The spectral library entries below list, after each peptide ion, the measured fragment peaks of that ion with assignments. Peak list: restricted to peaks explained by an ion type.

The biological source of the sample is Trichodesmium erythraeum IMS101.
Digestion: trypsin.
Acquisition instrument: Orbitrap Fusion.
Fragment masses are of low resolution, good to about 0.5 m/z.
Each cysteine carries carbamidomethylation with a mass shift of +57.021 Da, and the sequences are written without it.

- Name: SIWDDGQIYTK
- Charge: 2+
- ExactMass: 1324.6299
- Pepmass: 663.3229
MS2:
m/z 136.08, Int. 37 immonium Y;
m/z 158.96, Int. 86 immonium W;
m/z 173.06, Int. 100 a(2)+;
m/z 201.11, Int. 23 b(2)+;
m/z 411.15, Int. 35 y(3)+;
m/z 646.22, Int. 31 a(6)+;
m/z 709.28, Int. 14 y(6)+;
m/z 806.30, Int. 14 y(7)-H2O+;
m/z 824.27, Int. 29 y(7)+;
m/z 939.32, Int. 27 y(8)+;
m/z 1125.43, Int. 24 y(9)+
Match probability: 98%

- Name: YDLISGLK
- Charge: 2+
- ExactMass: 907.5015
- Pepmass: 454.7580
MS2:
m/z 147.00, Int. 35 y(1)+;
m/z 251.05, Int. 33 a(2)+;
m/z 260.12, Int. 16 y(2)+;
m/z 279.04, Int. 32 b(2)+;
m/z 317.13, Int. 20 y(3)+;
m/z 386.12, Int. 7 y(4)-H2O+;
m/z 392.12, Int. 5 b(3)+;
m/z 404.17, Int. 100 y(4)+;
m/z 517.24, Int. 48 y(5)+;
m/z 518.24, Int. 20 y(5)+ isotope;
m/z 630.33, Int. 61 y(6)+;
m/z 727.40, Int. 5 y(7)-H2O+;
m/z 745.33, Int. 60 y(7)+
Match probability: 99%